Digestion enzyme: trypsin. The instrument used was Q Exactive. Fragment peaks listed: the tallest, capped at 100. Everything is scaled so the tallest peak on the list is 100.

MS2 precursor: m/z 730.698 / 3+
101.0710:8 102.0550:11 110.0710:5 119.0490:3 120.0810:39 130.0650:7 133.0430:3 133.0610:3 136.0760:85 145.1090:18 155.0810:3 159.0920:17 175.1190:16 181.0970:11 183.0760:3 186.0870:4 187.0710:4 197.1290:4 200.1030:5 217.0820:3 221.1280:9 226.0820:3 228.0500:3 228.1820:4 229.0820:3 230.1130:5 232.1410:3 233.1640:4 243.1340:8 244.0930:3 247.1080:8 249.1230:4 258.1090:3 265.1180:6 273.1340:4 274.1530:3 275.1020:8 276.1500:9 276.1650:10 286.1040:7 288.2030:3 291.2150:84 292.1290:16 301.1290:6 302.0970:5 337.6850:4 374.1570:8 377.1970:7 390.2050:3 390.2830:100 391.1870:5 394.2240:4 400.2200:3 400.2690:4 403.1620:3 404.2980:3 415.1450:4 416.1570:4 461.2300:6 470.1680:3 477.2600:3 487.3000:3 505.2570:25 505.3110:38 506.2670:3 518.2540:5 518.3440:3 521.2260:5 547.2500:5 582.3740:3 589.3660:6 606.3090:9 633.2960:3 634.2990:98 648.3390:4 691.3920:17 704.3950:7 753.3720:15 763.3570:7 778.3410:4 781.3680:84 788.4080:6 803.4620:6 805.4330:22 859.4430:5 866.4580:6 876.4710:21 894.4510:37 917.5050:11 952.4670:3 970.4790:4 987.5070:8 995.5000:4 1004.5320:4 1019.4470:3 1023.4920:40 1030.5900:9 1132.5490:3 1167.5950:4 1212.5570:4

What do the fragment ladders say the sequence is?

The precursor at m/z 730.698 with charge 3+ has a neutral mass of 2189.072 Da.

y series (read from the C-terminus; start 19.018, water plus a proton):
y1 291.2150: +272.1972 = K(+144.10)
y2 390.2830: +99.0680 = V
y3 505.3110: +115.0280 = D
y4 691.3920: +186.0810 = W
y5 805.4330: +114.0410 = N
y6 876.4710: +71.0380 = A
y7 1004.5320: +128.0610 = Q
y8 1167.5950: +163.0630 = Y
Taking the last y ion from MH+ leaves 1022.48 = a gap of unknown composition

b series, reading in from the N-terminus, initial value a proton (1.007):
b1 276.1500: +275.1427 = M with the terminal +144.10
b2 377.1970: +101.0470 = T
b3 505.2570: +128.0600 = Q
b4 634.2990: +129.0420 = E
b5 781.3680: +147.0690 = F
b6 894.4510: +113.0830 = L/I
b7 1023.4920: +129.0410 = E

Result: (itraq4)-MTQEFLEYQANWDVK(itraq4), 2189.071 Da (calculated). The masses do not tell L from I, so that choice is not read from the ladders.

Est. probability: 99%
Fragment assignments: y2 = 390.2830, b4 = 634.2990, Imm-Y = 136.0760, b5 = 781.3680, y1 = 291.2150, b7 = 1023.4920, Imm-F = 120.0810, y3 = 505.3110, b6 = 894.4510, b3 = 505.2570, y5 = 805.4330, y6 = 876.4710, cleaved tag = 145.1090, y4 = 691.3920, Imm-W = 159.0920, int YQ = 292.1290, a5 = 753.3720, Imm-E = 102.0550, b1 = 276.1500, int LE = 243.1340, Imm-Q = 101.0710, y7-NH3 = 987.5070, b5-H2O = 763.3570, b2 = 377.1970, int NW = 301.1290, a6 = 866.4580, y5-NH3 = 788.4080, y6-NH3 = 859.4430, int TQ = 230.1130, int QA = 200.1030, int AN = 186.0870, int NW-CO = 273.1340, y7 = 1004.5320, int NWD = 416.1570, a7 = 995.5000, y4-NH3^2 = 337.6850, y8 = 1167.5950, a3 = 477.2600, int QE = 258.1090, y3-H2O = 487.3000, int EFL = 390.2050